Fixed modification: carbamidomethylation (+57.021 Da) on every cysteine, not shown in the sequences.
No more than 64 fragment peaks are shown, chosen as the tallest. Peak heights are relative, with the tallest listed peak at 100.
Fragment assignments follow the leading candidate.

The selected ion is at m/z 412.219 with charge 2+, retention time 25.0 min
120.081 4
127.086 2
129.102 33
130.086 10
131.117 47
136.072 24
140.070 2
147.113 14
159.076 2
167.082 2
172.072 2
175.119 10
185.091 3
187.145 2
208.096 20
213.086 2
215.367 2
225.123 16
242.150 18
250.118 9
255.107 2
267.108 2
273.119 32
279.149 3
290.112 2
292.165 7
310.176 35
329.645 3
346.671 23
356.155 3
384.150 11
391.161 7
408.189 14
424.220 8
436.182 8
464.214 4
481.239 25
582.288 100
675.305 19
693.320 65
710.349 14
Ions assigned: y1-H2O = 129.10 | y1-NH3 = 130.09 | y1 = 147.11 | internal TG = 159.08 | internal GN = 172.07 | b2-NH3 = 225.12 | b2 = 242.15 | internal TGN-H2O = 255.11 | internal TGN = 273.12 | y2-H2O = 292.17 | y2 = 310.18 | y6-H2O²⁺ = 346.67 | y3 = 424.22 | internal TGNY = 436.18 | y4-NH3 = 464.21 | y4 = 481.24 | y5 = 582.29 | y6-NH3 = 693.32 | y6 = 710.35
ID: LQTGNYK (prob. 99%)
Elemental formula: C36H58N10O12 | Intensity explained: 69% | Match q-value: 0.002 | Organism: Homo sapiens | Order taken from the database: none

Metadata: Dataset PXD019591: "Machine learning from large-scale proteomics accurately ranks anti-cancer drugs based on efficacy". The sample under study is from Homo sapiens. Experimental condition: material: cancer cell line. Enzyme used for proteolysis: trypsin. Note that the instrument was Q Exactive Plus.